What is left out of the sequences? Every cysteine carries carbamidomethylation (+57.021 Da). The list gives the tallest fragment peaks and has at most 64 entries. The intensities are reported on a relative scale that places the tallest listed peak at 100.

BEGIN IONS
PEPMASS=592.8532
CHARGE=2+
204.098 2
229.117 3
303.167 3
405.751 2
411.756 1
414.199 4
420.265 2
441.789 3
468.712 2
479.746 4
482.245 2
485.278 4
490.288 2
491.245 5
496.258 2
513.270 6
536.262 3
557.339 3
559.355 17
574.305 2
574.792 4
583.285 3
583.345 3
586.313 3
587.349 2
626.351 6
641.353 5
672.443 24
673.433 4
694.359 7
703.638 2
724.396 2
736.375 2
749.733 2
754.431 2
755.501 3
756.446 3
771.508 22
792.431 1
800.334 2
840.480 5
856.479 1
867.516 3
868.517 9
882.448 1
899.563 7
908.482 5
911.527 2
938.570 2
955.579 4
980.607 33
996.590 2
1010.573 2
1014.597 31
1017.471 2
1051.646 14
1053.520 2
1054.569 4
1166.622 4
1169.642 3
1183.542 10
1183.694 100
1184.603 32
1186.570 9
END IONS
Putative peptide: AVDQVIK[+86.0368]AVR [90%]
Modified residues: hydroxyisobutyrylation on K7; Elemental formula: C52H93N15O16; Calculated mass: 1183.6925 Da; Protein match: Phosphatidylinositol 4-phosphate 3-kinase C2 domain-containing subunit alpha (Pik3c2a, Q61194); Location: 574-583; Protein's organism: Mus musculus
Peak labels:
- 559.355: y4
- 672.443: y5
- 771.508: y6
- 899.563: y7
- 1014.597: y8
- 557.339: y9^2
- 414.199: b4
- 513.270: b5
- 626.351: b6
- 840.480: b7
- 911.527: b8
- 1010.573: b9
- 996.590: y8-H2O

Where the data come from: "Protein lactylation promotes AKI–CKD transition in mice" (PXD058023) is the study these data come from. Species sampled: Mus musculus. The study asks whether protein lactylation drives the transition from acute kidney injury to chronic kidney disease in mice. Severe and moderate ischemic AKI models (35 or 25 min bilateral renal ischemia) were compared, and the lactylome of kidney tissue was profiled over time after injury. Experimental condition: material: kidney. Cleavage enzyme: trypsin. MS instrument: timsTOF Pro. The software merged each recognised isotope cluster into one peak at charge 1.